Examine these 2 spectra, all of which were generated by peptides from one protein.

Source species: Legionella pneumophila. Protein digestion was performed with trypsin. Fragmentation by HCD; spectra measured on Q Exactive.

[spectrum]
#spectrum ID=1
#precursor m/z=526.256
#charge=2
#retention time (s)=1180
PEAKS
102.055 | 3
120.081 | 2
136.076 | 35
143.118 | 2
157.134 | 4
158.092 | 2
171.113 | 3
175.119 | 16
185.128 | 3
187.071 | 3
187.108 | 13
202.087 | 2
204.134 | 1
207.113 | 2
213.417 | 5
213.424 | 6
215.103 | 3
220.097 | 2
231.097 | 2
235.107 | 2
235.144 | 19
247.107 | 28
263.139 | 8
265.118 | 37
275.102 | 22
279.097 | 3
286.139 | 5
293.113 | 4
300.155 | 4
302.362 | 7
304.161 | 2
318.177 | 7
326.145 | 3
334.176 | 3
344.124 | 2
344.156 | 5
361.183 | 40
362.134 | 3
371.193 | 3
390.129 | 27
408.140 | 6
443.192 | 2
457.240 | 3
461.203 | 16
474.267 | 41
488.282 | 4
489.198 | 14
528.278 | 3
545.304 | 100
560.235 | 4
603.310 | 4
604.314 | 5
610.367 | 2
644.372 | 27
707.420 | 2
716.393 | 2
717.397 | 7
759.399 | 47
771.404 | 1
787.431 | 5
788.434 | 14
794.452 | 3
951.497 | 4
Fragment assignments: 175.119 (y1+) | 304.161 (y2+) | 361.183 (y3+) | 474.267 (y4+) | 545.304 (y5+) | 644.372 (y6+) | 759.399 (y7+) | 293.113 (b2+) | 408.140 (b3+) | 158.092 (y1-NH3+) | 344.156 (y3-NH3+) | 457.240 (y4-NH3+) | 528.278 (y5-NH3+) | 275.102 (b2-H2O+) | 390.129 (b3-H2O+) | 489.198 (b4-H2O+) | 560.235 (b5-H2O+) | 102.055 (a1+) | 265.118 (a2+) | 143.118 (int(VA-CO)) | 157.134 (int(AL-CO)) | 171.113 (int(VA)) | 185.128 (int(AL)) | 187.071 (int(GE)) | 187.108 (int(N[Deamidated]V-CO)) | 215.103 (int(N[Deamidated]V)) | 279.097 (int(YN[Deamidated])) | 286.139 (int(N[Deamidated]VA)) | 300.155 (int(LGE)) | 371.193 (int(ALGE)) | 136.076 (imm(Y))
Peptide candidates:
1) EYN[Deamidated]VALGER | almost certain, 99%

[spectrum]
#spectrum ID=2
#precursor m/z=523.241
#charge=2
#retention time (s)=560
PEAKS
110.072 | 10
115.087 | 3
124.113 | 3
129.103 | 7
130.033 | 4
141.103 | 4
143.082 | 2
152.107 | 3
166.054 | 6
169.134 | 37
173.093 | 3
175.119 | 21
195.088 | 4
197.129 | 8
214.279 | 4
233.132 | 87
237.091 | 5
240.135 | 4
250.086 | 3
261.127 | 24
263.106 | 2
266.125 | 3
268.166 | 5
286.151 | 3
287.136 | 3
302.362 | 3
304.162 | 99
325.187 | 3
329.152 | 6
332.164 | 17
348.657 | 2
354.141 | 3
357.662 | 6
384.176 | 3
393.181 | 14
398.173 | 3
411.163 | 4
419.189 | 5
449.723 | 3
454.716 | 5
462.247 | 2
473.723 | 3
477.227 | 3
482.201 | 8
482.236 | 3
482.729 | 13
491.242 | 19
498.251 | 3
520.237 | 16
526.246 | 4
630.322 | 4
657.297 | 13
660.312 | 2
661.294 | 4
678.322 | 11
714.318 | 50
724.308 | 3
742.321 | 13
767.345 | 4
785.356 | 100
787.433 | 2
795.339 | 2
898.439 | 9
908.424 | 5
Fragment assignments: 175.119 (y1+) | 304.162 (y2+) | 419.189 (y3+) | 520.237 (y4+) | 657.297 (y5+) | 329.152 (y5++) | 714.318 (y6+) | 357.662 (y6++) | 785.356 (y7+) | 393.181 (y7++) | 898.439 (y8+) | 449.723 (y8++) | 261.127 (b2+) | 332.164 (b3+) | 526.246 (b5+) | 742.321 (b7+) | 286.151 (y2-H2O+) | 287.136 (y2-NH3+) | 348.657 (y6-H2O++) | 767.345 (y7-H2O+) | 384.176 (y7-H2O++) | 197.129 (b2-CH4SO+) | 268.166 (b3-CH4SO+) | 325.187 (b4-CH4SO+) | 462.247 (b5-CH4SO+) | 678.322 (b7-CH4SO+) | 724.308 (b7-H2O+) | 233.132 (a2+) | 498.251 (a5+) | 491.242 (precursor-CH4SO++) | 195.088 (int(GH)) | 266.125 (int(AGH)) | 354.141 (int(HTD)) | 411.163 (int(GHTD)) | 110.072 (imm(H))
Peptide candidates:
1) M[Oxidation]IAGHTDER | almost certain, 99%

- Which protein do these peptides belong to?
  Peptidoglycan-associated lipoprotein (pal, P26493).

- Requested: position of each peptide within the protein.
  MIAGHTDER (103-111), EYNVALGER (115-123).

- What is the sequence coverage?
  Coverage = 18/176 residues = 10%.